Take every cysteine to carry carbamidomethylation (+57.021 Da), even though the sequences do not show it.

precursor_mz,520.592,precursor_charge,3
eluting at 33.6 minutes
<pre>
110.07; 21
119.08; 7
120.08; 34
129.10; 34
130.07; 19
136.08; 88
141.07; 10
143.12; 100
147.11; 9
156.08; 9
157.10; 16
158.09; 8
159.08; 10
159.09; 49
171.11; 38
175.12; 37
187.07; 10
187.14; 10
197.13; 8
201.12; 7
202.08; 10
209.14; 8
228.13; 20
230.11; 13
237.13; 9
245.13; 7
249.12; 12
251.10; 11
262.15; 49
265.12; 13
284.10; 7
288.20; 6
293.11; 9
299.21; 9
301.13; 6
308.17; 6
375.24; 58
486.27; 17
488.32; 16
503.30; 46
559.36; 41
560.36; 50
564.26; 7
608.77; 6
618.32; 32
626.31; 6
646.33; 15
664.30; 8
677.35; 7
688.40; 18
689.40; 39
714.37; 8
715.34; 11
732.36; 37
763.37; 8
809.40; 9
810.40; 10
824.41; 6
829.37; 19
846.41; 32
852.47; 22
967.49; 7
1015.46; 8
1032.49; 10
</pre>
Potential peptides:
#1 AVGVSNWNNDQISR	secure
Chemical formula: C65H102N22O23; Monoisotopic mass: 1558.7488 Da; Neutral mass: 1558.754 Da; Order not shown by the fragments: A1-V2, V4-N6
Assignments: 175.12 -> y1; 262.15 -> y2; 375.24 -> y3; 503.30 -> y4; 618.32 -> y5; 732.36 -> y6; 846.41 -> y7; 1032.49 -> y8; 171.11 -> b2; 228.13 -> b3; 158.09 -> y1-NH3; 245.13 -> y2-NH3; 486.27 -> y4-NH3; 715.34 -> y6-NH3; 829.37 -> y7-NH3; 1015.46 -> y8-NH3; 608.77 -> y10-NH3^2+; 810.40 -> b8-H2O; 143.12 -> a2; 129.10 -> internal VG-CO; 157.10 -> internal VG; 201.12 -> internal IS; 202.08 -> internal SN; 301.13 -> internal NW; 159.09 -> imm W

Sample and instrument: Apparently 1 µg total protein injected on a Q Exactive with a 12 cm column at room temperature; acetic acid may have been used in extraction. The peptides come from proteins digested with trypsin. Precursor fragmentation: HCD.